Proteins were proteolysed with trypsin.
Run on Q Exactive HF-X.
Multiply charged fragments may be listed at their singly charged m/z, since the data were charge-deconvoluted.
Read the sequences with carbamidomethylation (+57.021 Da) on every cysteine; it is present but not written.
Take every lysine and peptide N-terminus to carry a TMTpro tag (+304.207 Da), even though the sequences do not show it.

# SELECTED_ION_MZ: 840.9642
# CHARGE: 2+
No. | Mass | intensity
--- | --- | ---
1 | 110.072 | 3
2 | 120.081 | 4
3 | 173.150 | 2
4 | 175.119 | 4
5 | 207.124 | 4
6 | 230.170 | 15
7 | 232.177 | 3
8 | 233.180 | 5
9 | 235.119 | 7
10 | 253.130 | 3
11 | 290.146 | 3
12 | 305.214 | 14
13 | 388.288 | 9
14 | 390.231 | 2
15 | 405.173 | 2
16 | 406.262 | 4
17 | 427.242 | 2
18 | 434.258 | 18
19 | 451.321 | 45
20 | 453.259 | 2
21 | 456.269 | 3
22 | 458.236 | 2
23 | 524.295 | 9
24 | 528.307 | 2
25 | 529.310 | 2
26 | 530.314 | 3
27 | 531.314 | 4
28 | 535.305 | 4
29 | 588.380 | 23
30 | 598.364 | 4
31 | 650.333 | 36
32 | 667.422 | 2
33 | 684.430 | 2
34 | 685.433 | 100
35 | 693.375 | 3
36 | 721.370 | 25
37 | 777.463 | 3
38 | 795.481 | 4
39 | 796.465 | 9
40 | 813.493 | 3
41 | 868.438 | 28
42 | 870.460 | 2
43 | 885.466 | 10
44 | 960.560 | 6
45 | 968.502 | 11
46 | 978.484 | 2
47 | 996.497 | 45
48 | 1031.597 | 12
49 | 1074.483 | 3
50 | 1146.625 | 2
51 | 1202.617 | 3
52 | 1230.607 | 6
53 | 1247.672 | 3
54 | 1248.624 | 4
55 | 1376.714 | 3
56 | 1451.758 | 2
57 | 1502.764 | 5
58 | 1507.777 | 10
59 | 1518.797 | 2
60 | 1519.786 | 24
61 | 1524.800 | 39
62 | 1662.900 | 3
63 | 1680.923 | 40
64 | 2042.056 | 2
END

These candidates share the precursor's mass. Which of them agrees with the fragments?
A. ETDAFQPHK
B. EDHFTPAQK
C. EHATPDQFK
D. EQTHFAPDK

A, that is, ETDAFQPHK.

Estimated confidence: 99%
Peak assignments:
imm(H): 110.072
imm(F): 120.081
int PH-CO: 207.124
int PH: 235.119
cleaved tag: 305.214
a1: 406.262
b1: 434.258
y1: 451.321
b2: 535.305
y2: 588.380
b3: 650.333
y3-H2O: 667.422
y3: 685.433
a4: 693.375
b4: 721.370
y4-H2O: 795.481
y4-NH3: 796.465
y4: 813.493
b5: 868.438
y5: 960.560
a6: 968.502
b6-H2O: 978.484
b6: 996.497
y6: 1031.597
y7: 1146.625
a8: 1202.617
b8: 1230.607
y8: 1247.672
prec: 1680.923